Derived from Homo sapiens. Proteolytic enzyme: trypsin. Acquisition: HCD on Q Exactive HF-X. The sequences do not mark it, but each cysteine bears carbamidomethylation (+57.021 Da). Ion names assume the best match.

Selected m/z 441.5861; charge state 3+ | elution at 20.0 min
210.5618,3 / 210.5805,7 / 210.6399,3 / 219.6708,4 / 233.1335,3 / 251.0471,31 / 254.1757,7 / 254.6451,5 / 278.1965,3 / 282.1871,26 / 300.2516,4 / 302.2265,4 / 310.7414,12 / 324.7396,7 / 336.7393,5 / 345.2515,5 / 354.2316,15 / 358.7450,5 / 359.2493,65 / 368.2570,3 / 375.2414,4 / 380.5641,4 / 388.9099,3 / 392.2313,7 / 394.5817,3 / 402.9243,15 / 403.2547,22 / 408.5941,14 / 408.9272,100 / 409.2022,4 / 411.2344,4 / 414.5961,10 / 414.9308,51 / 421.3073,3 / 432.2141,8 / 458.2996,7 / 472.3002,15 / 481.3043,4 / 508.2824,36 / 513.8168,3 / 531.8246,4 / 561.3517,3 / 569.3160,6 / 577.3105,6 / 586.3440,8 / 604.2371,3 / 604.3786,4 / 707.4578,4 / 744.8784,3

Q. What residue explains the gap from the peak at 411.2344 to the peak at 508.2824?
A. They sit 97.0480 apart, and that matches proline (P) (residue mass 97.0528).

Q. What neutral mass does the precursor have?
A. Result 1321.736 Da; calc: (m/z − 1.00728) × 3.

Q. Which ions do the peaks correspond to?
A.
282.1871  y2
411.2344  y3
508.2824  y4
254.6451  y4²⁺
219.6708  b3²⁺
324.7396  b5²⁺
577.3105  y5-H3PO4
421.3073  b3-NH3
359.2493  b6-H3PO4²⁺
472.3002  b8-H3PO4²⁺
408.9272  p-H3PO4³⁺
604.2371  internal-PLS[+79.9663]PE

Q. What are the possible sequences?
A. LR[+6.0201]R[+6.0201]PLS[+79.9663]PETR[+6.0201]
Assignment confidence: secure

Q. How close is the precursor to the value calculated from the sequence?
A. theoretical_mz=441.5861; error=-0.1 ppm.

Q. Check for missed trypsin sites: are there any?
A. No.

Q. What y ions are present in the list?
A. y2, y3 and y4.

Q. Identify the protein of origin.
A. Rho GTPase-activating protein 23 (ARHGAP23, Q9P227), residues 1388 to 1397.